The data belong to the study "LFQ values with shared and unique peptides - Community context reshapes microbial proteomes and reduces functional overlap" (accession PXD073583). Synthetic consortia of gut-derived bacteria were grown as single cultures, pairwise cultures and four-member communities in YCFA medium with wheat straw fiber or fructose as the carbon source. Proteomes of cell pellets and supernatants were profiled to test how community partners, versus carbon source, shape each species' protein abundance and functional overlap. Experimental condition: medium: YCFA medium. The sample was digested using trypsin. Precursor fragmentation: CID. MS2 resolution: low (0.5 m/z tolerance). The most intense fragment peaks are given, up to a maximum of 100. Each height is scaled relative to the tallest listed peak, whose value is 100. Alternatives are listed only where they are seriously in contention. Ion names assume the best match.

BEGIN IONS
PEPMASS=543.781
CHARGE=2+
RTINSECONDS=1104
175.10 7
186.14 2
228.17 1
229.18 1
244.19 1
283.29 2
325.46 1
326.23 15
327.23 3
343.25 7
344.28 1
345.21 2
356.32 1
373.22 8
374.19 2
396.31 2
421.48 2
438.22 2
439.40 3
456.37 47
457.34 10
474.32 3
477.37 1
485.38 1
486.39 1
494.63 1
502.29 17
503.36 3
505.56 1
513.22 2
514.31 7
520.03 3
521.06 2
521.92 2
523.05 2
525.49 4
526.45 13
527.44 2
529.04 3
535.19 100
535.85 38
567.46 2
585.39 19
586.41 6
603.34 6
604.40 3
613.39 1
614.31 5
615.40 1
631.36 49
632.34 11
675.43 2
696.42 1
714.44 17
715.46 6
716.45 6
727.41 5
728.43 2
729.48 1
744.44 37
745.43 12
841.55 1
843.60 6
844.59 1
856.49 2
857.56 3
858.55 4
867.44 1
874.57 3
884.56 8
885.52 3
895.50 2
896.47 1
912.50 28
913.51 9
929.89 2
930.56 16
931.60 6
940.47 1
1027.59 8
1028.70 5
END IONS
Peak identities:
175.10  y1
343.25  y3
456.37  y4
585.39  y5
714.44  y6
843.60  y7
930.56  y8
373.22  b3
502.29  b4
631.36  b5
744.44  b6
912.50  b8
326.23  y3-NH3
439.40  y4-NH3
614.31  b5-NH3
727.41  b6-NH3
895.50  b8-NH3
345.21  a3
474.32  a4
603.34  a5
716.45  a6
884.56  a8
535.19  parent-H2O²⁺
374.19  b3+i
457.34  y4+i
503.36  b4+i
586.41  y5+i
615.40  b5-NH3+i
632.34  b5+i
715.46  y6+i
728.43  b6-NH3+i
745.43  b6+i
844.59  y7+i
896.47  b8-NH3+i
931.60  y8+i
Leading candidate: RSEEELPAR, 0.99
Mods: none
Theoretical neutral mass: 1085.5465 Da
Protein match: Glutamate synthase (NADPH/NADH) small chain (SAMN02745229_00054, A0A1M5PPK3)
Position in protein: 315-323
Species: Butyrivibrio fibrisolvens